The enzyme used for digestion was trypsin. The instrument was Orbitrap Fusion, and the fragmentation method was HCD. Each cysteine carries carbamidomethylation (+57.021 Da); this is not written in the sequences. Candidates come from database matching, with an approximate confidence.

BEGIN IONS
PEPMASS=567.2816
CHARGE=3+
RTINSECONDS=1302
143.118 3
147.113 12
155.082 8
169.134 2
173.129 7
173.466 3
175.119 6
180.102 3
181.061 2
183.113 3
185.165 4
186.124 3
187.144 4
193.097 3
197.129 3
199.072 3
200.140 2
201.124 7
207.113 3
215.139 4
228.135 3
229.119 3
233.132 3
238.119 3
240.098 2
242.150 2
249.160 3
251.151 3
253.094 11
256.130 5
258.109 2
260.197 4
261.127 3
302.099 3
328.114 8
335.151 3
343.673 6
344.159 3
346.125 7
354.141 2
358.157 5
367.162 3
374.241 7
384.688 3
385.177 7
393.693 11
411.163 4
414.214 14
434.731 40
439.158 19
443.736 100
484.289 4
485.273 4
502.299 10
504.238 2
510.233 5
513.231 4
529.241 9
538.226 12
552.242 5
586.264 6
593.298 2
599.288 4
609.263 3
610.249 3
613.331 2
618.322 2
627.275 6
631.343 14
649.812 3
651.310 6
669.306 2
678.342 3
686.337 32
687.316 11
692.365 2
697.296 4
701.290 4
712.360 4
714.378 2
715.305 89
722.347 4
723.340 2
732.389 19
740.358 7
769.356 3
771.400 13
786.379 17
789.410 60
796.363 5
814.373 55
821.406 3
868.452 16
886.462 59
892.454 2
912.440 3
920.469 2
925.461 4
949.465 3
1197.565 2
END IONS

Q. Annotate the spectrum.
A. y1 at 147.113, y2 at 260.197, y3 at 374.241, y4 at 502.299, y5 at 631.343, y6 at 732.389, y7 at 789.410, y8 at 886.462, y8^2 at 443.736, b3 at 414.214, b4 at 529.241, b5 at 586.264, b6 at 715.305, b6^2 at 358.157, b7 at 814.373, y4-18 at 484.289, y4-17 at 485.273, y5-18 at 613.331, y6-18 at 714.378, y7-18 at 771.400, y8-18 at 868.452, y8-18^2 at 434.731, b6-18 at 697.296, b7-18 at 796.363, a2 at 249.160, a6 at 687.316, a7 at 786.379, internal PG at 155.082, internal VP-28 at 169.134, internal VP at 197.129, internal NL-28 at 200.140, internal EV-28 at 201.124, internal NL at 228.135, internal EV at 229.119, internal PGT-18 at 238.119, internal EQ-18 at 240.098, internal LH at 251.151, internal HD at 253.094, internal PGT at 256.130, internal EQ at 258.109, internal DGE at 302.099, internal HDGE at 439.158, internal PGTEQ at 513.231, internal PGTEQN at 627.275

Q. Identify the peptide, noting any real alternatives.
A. YLHDGEVPGTEQNLK, 99%

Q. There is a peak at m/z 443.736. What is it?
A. The ion at m/z 443.736 is y8^2, corresponding to the last 8 residues (PGTEQNLK), charge 2+.